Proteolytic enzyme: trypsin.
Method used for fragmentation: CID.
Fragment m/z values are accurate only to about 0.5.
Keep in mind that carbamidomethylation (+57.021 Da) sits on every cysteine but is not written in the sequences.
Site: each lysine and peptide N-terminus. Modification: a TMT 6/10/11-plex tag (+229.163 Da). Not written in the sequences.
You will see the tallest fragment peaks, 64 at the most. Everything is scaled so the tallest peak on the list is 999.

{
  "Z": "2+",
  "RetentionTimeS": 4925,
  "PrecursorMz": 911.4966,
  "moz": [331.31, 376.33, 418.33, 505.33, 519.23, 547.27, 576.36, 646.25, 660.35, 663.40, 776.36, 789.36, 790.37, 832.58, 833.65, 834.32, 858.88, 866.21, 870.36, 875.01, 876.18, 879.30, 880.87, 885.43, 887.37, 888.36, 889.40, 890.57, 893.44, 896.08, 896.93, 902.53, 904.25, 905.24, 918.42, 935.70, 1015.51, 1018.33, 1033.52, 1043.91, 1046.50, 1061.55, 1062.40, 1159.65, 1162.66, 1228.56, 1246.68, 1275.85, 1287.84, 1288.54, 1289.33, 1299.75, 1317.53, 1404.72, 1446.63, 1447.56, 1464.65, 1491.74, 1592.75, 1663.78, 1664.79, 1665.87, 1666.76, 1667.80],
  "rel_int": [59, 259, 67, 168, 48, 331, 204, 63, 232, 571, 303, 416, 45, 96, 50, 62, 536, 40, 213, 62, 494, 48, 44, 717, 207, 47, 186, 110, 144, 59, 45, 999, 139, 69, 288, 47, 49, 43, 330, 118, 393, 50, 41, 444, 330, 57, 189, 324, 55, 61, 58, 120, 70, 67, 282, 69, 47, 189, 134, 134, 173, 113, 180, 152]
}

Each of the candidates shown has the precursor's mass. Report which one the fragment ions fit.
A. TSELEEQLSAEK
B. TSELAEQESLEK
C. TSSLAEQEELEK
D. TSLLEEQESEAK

Best fit: A
The matched b and y ions number 22 for A, 13 for B, 9 for C and 12 for D.

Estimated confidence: very strong, 99%
Fragment annotation: b1 = 331.31, y1 = 376.33, b2 = 418.33, y2 = 505.33, a3 = 519.23, b3 = 547.27, y3 = 576.36, y4-NH3 = 646.25, b4 = 660.35, y4 = 663.40, y5 = 776.36, b5 = 789.36, b5 13C = 790.37, precursor-H2O 2+ = 902.53, b6 = 918.42, y7-H2O = 1015.51, y7 = 1033.52, b7 = 1046.50, b8 = 1159.65, y8 = 1162.66, b9-H2O = 1228.56, b9 = 1246.68, y9 = 1275.85, b10-H2O = 1299.75, b10 = 1317.53, y10 = 1404.72, b11 = 1446.63, b11 13C = 1447.56, y11 = 1491.74